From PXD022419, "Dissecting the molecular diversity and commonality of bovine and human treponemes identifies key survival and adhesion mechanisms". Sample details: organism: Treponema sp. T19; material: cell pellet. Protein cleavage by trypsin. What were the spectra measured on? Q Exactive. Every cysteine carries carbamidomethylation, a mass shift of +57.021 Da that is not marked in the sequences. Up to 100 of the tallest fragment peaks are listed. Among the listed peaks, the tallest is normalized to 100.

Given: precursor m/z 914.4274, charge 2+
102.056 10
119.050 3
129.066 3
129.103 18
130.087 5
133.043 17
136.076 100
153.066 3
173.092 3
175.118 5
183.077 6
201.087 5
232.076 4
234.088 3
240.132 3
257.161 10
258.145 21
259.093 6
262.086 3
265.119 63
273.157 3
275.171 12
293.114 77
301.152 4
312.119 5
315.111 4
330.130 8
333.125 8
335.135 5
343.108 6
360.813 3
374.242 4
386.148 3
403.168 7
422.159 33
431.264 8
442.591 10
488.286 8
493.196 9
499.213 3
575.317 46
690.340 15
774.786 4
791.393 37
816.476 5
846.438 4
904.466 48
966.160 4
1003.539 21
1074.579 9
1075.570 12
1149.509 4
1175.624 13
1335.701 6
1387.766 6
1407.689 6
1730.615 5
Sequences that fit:
* YEEACTAVLTDSGGVQK | confident, 99%
PTMs: only the fixed ones
Formula: C76H122N20O30S
Bonds covered: 14 of 16
Measured neutral mass: 1826.840 Da
Stretches of unproven order: Y1-E2, Q16-K17
Annotation: y2 = 275.171, y3 = 374.242, y4 = 431.264, y5 = 488.286, y6 = 575.317, y7 = 690.340, y8 = 791.393, y9 = 904.466, y10 = 1003.539, y11 = 1074.579, y12 = 1175.624, b2 = 293.114, b3 = 422.159, b4 = 493.196, y1-H2O = 129.103, y1-NH3 = 130.087, y2-H2O = 257.161, y2-NH3 = 258.145, a2 = 265.119, TA internal = 173.092, EA-H2O internal = 183.077, EA internal = 201.087, AC internal = 232.076, EE internal = 259.093, CT internal = 262.086, SGGV internal = 301.152, EEA-H2O internal = 312.119, ACT-H2O internal = 315.111, EEA internal = 330.130, ACT internal = 333.125, imm. E = 102.056, imm. C(cam) = 133.043, imm. Y = 136.076